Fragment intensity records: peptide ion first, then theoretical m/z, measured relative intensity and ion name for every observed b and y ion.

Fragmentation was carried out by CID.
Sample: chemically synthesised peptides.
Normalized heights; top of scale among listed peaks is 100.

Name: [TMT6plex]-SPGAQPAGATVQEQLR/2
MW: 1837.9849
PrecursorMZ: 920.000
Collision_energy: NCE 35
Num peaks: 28
317.202 14 b1
416.262 5 y3
471.276 4 b3
542.314 12 b4
545.304 3 y4
585.317 3 y11(2+)
670.372 41 b5
673.363 6 y5
761.902 37 y15(2+)
772.431 5 y6
838.462 7 b7
873.479 9 y7
895.484 3 b8
944.516 4 y8
966.521 6 b9
1001.537 13 y9
1067.568 4 b10
1072.575 6 y10
1166.637 5 b11
1169.627 100 y11
1294.695 3 b12
1297.686 7 y12
1368.723 3 y13
1423.738 5 b13
1425.745 3 y14
1522.797 41 y15
1551.797 2 b14
1664.880 5 b15

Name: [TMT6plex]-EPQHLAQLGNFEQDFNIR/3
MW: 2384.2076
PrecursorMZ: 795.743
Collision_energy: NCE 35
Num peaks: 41
288.203 3 y2
359.213 7 b1
361.195 33 b4(2+)
396.704 1 y6(2+)
402.246 7 y3
417.737 33 b5(2+)
453.256 37 b6(2+)
456.266 3 b2
517.285 100 b7(2+)
534.759 1 y8(2+)
549.314 24 y4
573.827 61 b8(2+)
584.324 20 b3
602.338 35 b9(2+)
620.291 2 y10(2+)
659.359 42 b10(2+)
664.341 12 y5
676.833 6 y11(2+)
721.383 14 b4
732.893 20 b11(2+)
740.863 9 y12(2+)
776.381 38 y13(2+)
832.923 3 y14(2+)
834.467 6 b5
861.444 14 b13(2+)
905.504 11 b6
918.958 2 b14(2+)
921.442 18 y7
965.482 2 y16(2+)
992.492 3 b15(2+)
1014.008 2 y17(2+)
1033.563 5 b7
1068.511 10 y8
1106.055 1 b17(2+)
1146.647 2 b8
1182.554 9 y9
1239.575 29 y10
1352.659 7 y11
1464.780 4 b11
1480.718 3 y12
1551.755 3 y13

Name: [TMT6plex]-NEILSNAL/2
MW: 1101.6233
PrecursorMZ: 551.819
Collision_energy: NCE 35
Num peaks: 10
203.139 9 y2
317.182 9 y3
404.214 36 y4
473.256 18 b2
517.298 27 y5
586.340 36 b3
699.424 100 b4
786.456 27 b5
900.499 36 b6
971.536 18 b7

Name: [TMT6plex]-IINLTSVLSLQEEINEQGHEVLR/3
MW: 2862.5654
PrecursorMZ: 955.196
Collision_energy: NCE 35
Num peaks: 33
288.203 11 y2
343.254 26 b1
387.271 32 y3
456.338 21 b2
516.314 32 y4
570.381 42 b3
597.815 16 y10(2+)
653.373 32 y5
683.465 37 b4
710.394 89 y6
726.857 11 y12(2+)
784.513 37 b5
790.887 11 y13(2+)
838.453 58 y7
871.545 63 b6
890.945 21 y15(2+)
947.487 32 y16(2+)
967.496 42 y8
970.613 47 b7
1040.537 26 y18(2+)
1081.538 79 y9
1083.698 100 b8
1170.729 47 b9
1194.623 42 y10
1283.814 5 b10
1323.665 47 y11
1411.872 11 b11
1452.708 32 y12
1540.915 5 b12
1580.766 16 y13
1669.957 11 b13
1780.882 5 y15
1783.041 11 b14

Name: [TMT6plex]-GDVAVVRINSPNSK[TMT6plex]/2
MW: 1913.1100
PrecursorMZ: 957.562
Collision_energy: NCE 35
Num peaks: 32
376.276 9 y1
402.219 12 b2
463.308 5 y2
501.287 5 b3
572.324 10 b4
572.835 2 y8(2+)
577.351 2 y3
620.864 2 b10(2+)
622.370 1 y9(2+)
671.393 10 b5
671.904 3 y10(2+)
674.403 15 y4
707.422 5 y11(2+)
726.412 3 b12(2+)
756.957 100 y12(2+)
761.435 12 y5
769.928 3 b13(2+)
770.461 8 b6
814.470 2 y13(2+)
875.478 8 y6
926.562 34 b7
988.562 7 y7
1039.646 2 b8
1144.664 5 y8
1153.689 7 b9
1240.721 6 b10
1243.732 6 y9
1342.800 3 y10
1413.838 4 y11
1451.817 3 b12
1512.906 8 y12
1538.849 4 b13

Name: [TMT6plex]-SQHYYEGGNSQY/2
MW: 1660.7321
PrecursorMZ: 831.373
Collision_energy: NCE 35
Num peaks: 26
310.140 4 y2
317.202 2 b1
397.172 3 y3
445.261 12 b2
511.215 2 y4
519.248 16 b6(2+)
547.759 9 b7(2+)
568.236 1 y5
576.270 12 b8(2+)
582.320 35 b3
609.247 1 y10(2+)
625.258 13 y6
633.291 49 b9(2+)
676.807 73 b10(2+)
740.836 100 b11(2+)
745.383 63 b4
754.300 14 y7
908.446 62 b5
917.364 20 y8
1037.489 85 b6
1080.427 11 y9
1094.510 20 b7
1151.532 16 b8
1217.486 6 y10
1265.575 23 b9
1352.607 13 b10